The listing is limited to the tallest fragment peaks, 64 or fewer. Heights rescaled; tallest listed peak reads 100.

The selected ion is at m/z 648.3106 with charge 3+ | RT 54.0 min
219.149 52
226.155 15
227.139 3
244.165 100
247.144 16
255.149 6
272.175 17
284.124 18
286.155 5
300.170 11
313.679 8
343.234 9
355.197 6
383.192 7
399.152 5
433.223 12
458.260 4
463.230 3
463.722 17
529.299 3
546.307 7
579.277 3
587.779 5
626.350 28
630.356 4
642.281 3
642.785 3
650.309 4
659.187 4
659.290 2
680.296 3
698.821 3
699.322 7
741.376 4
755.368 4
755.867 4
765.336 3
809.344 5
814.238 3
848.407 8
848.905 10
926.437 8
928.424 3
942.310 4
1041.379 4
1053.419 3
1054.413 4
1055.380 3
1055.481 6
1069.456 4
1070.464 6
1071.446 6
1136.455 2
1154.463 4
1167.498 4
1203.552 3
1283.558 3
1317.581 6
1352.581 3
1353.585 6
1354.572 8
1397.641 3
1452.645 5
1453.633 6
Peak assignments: 244.165: y2; 343.234: y3; 458.260: y4; 529.299: y5; 626.350: y6; 313.679: y6 2+; 741.376: y7; 247.144: b2; 433.223: b3; 546.307: b4; 926.437: b8; 1055.481: b9; 1317.581: b11; 226.155: y2-H2O; 227.139: y2-NH3; 219.149: a2; 272.175: internal-WL-CO; 284.124: internal-DPA; 286.155: internal-VW; 300.170: internal-WL; 383.192: internal-PADV; 399.152: internal-DPAD
Interpretation: FVWLLGADEFDPADVPK plus an aluminium ion in place of three protons (+23.958 Da), site not determined (90%)
Source protein: NADH-ubiquinone oxidoreductase 78 kDa subunit, mitochondrial (CTHT_0005960, G0RYA1)
Position in protein: 556-572
Organism: Chaetomium thermophilum
Neutral mass: 1941.910 Da

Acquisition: Sample origin: Thermochaetoides thermophila. Sample conditions: material: purified mitochondrial complex I. Enzyme: trypsin. Instrument = Orbitrap Fusion Lumos; fragmentation = HCD.